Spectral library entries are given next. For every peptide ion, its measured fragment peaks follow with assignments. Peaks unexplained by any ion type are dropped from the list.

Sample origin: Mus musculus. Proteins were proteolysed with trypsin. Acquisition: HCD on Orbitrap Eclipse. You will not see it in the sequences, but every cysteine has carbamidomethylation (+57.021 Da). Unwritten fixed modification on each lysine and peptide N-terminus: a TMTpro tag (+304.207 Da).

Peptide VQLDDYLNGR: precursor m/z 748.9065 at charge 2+
  136.076: 11 [immonium Y]
  158.092: 5 [y1-NH3]
  175.119: 10 [y1]
  215.114: 3 [y2-NH3]
  232.140: 5 [y2]
  305.215: 12 [whole tag]
  329.157: 9 [y3-NH3]
  346.183: 6 [y3]
  376.288: 13 [a1]
  404.283: 26 [b1]
  459.268: 4 [y4]
  472.204: 3 [internal QLDD]
  532.341: 15 [b2]
  622.331: 100 [y5]
  645.425: 5 [b3]
  719.347: 3 [y6-H2O]
  737.358: 58 [y6]
  740.393: 4 [precursor-NH3++]
  760.453: 16 [b4]
  835.360: 4 [y7-NH3]
  852.384: 11 [y7]
  875.479: 39 [b5]
  965.469: 9 [y8]
  1010.549: 5 [a6]
  1038.544: 17 [b6]
  1075.516: 5 [y9-H2O]
  1076.501: 10 [y9-NH3]
  1093.527: 24 [y9]
  1151.627: 4 [b7]
Probability: 99%

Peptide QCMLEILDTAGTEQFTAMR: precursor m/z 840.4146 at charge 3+
  120.081: 5 [immonium F]
  158.092: 3 [y1-NH3]
  173.092: 3 [internal TA]
  175.119: 17 [y1]
  199.071: 5 [internal DT-H2O]
  215.139: 4 [internal LE-CO]
  217.082: 5 [internal DT]
  240.098: 4 [internal EQ-H2O]
  243.134: 11 [internal LE]
  258.109: 3 [internal EQ]
  289.133: 5 [y2-NH3]
  305.215: 6 [whole tag]
  306.160: 5 [y2]
  360.171: 3 [y3-NH3]
  377.197: 7 [y3]
  405.279: 4 [a1]
  433.273: 27 [b1]
  478.245: 9 [y4]
  565.309: 7 [a2]
  593.304: 53 [b2]
  625.313: 9 [y5]
  696.350: 13 [a3]
  724.345: 68 [b3]
  736.346: 4 [y6-NH3]
  753.372: 15 [y6]
  809.434: 6 [a4]
  837.429: 39 [b4]
  882.415: 11 [y7]
  938.477: 9 [a5]
  966.471: 100 [b5]
  983.462: 9 [y8]
  1022.472: 5 [y9-H2O]
  1040.484: 49 [y9]
  1079.556: 20 [b6]
  1111.521: 15 [y10]
  1194.559: 3 [y11-H2O]
  1212.569: 15 [y11]
  1307.666: 3 [b8]
  1309.585: 6 [y12-H2O]
  1327.596: 14 [y12]
  1328.598: 15 [y12 isotope]
  1422.670: 3 [y13-H2O]
  1423.672: 4 [y13-H2O isotope]
  1440.681: 7 [y13]
  1441.685: 8 [y13 isotope]
Probability: 99%

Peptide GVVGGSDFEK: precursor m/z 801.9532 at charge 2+
  305.215: 33 [whole tag]
  362.236: 61 [b1]
  433.309: 43 [a2]
  451.320: 62 [y1]
  461.304: 100 [b2]
  532.377: 13 [a3]
  560.372: 71 [b3]
  580.362: 27 [y2]
  617.394: 21 [b4]
  674.415: 19 [b5]
  727.430: 82 [y3]
  761.448: 15 [b6]
  792.946: 12 [precursor-H2O++]
  842.457: 20 [y4]
  876.474: 79 [b7]
  929.490: 14 [y5]
  986.509: 24 [y6]
  995.548: 7 [a8]
  1023.542: 25 [b8]
  1025.523: 9 [y7-H2O]
  1043.532: 86 [y7]
  1124.589: 15 [y8-H2O]
  1142.600: 55 [y8]
  1152.585: 53 [b9]
  1241.669: 14 [y9]
Probability: 99%